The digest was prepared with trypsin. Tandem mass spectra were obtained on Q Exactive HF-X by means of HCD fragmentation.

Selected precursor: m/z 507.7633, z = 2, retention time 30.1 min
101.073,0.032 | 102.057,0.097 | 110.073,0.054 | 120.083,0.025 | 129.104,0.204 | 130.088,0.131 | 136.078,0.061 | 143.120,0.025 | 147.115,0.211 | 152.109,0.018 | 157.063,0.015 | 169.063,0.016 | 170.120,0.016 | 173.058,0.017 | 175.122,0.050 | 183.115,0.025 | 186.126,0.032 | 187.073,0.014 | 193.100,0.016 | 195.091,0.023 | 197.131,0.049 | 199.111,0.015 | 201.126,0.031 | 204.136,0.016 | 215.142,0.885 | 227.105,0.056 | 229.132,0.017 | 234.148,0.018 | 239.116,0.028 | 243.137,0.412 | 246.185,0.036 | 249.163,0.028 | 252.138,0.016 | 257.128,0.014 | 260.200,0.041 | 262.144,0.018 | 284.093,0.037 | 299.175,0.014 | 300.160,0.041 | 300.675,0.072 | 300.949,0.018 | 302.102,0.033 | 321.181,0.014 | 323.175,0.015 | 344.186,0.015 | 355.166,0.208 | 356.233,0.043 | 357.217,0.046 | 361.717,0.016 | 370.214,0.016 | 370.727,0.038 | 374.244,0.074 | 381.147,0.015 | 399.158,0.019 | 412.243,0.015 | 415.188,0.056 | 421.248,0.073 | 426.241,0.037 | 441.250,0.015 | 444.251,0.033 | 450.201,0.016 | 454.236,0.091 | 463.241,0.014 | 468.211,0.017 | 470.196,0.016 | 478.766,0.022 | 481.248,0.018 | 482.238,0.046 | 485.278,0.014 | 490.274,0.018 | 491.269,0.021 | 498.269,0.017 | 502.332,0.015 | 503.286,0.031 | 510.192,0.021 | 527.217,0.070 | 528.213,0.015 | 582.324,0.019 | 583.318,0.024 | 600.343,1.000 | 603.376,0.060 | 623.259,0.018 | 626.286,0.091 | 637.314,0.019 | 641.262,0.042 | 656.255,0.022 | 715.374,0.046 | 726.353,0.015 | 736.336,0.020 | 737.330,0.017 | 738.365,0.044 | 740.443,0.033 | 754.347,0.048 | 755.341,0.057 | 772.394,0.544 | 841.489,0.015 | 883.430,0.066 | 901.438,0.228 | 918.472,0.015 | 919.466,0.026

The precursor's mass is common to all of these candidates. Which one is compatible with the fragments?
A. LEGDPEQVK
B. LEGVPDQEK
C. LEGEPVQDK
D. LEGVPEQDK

A, peptide LEGDPEQVK.

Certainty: almost certain
Identified fragments:
- immonium Q, 101.07
- immonium E, 102.06
- y1-H2O, 129.10
- y1-NH3, 130.09
- y1, 147.12
- internal EG-H2O, 169.06
- internal GD, 173.06
- internal EG, 187.07
- internal PE-CO, 199.11
- a2, 215.14
- internal PE, 227.11
- b2, 243.14
- y2, 246.19
- internal EGD-H2O, 284.09
- b3, 300.16
- y5²⁺, 300.68
- internal EGD, 302.10
- internal PEQ, 355.17
- y3-H2O, 356.23
- y3-NH3, 357.22
- y3, 374.24
- internal EGDP, 399.16
- b4, 415.19
- internal PEQV, 454.24
- internal DPEQ, 470.20
- y4-H2O, 485.28
- y4, 503.29
- y5-NH3, 583.32
- y5, 600.34
- y6, 715.37
- y7, 772.39
- y8-H2O, 883.43
- y8, 901.44